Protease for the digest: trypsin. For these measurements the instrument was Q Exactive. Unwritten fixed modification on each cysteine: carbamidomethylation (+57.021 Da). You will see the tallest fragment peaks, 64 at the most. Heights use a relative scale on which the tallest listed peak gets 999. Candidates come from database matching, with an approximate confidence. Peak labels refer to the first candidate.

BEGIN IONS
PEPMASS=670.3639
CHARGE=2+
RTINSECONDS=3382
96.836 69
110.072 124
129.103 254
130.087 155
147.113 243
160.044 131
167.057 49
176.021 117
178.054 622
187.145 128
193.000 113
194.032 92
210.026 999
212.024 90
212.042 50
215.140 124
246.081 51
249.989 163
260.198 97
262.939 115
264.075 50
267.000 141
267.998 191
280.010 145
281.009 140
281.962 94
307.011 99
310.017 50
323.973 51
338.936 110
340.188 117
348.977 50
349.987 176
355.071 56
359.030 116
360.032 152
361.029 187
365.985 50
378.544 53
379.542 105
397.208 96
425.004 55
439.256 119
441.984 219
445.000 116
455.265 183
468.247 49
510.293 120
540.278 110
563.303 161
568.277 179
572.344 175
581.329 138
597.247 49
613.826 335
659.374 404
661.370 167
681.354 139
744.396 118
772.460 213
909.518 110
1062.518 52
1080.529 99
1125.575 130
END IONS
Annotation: 147.11 -> y1 +K | 260.20 -> y2 +I | 572.34 -> y6 | 659.37 -> y7 +S | 772.46 -> y8 +I | 909.52 -> y9 +H | 455.27 -> y9^2 | 563.30 -> y11^2 +TD | 613.83 -> y12^2 +T | 215.14 -> b2 +IT | 568.28 -> b5 +TDH | 681.35 -> b6 +I | 1080.53 -> b11 | 129.10 -> y1-H2O | 130.09 -> y1-NH3 | 1062.52 -> b11-H2O | 187.15 -> a2 | 540.28 -> a5 | 661.37 -> precursor-H2O^2 | 110.07 -> imm. H
Ranking:
- ITTDHISPAGSIK, probability 0.99
Molecular formula: C58H98N16O20 | Theoretical neutral mass: 1338.7143 Da | Precursor error: -0.8 ppm | Cleavages seen: 8 of 12 | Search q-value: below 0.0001